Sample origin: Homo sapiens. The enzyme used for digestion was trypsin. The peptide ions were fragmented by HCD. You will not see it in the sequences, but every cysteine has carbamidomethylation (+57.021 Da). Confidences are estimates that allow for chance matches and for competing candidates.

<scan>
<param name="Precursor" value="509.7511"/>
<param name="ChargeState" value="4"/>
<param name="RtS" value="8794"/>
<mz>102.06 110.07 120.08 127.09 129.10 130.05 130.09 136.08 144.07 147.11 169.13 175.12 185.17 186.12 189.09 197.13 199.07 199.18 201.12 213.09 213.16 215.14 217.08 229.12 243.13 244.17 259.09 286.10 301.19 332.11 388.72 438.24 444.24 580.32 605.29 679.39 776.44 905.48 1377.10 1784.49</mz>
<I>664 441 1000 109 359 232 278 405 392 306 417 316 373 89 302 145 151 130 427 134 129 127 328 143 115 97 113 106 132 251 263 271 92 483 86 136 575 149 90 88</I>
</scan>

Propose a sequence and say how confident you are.
DTSEDIEELVEPVAAHGPK
Confidence: 99%

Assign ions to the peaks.
imm(E) = 102.06 | imm(H) = 110.07 | y(1)-18 = 129.10 | y(1)-17 = 130.09 | y(1) = 147.11 | a(2) = 189.09 | b(2)-18 = 199.07 | b(2) = 217.08 | y(2) = 244.17 | b(3)-18 = 286.10 | y(3) = 301.19 | int SED = 332.11 | y(8)^2 = 388.72 | y(4) = 438.24 | y(9)-18^2 = 444.24 | y(6) = 580.32 | y(7) = 679.39 | y(8) = 776.44 | y(9) = 905.48

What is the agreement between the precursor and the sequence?
Theory gives m/z 509.7509; the error is then +0.4 ppm.

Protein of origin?
26S proteasome non-ATPase regulatory subunit 1 (PSMD1, Q99460), residues 916 to 934.

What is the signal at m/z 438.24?
The peak at m/z 438.24 comes from y(4), that is, the last 4 residues (HGPK), charge 1+.

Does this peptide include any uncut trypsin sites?
The peptide contains none.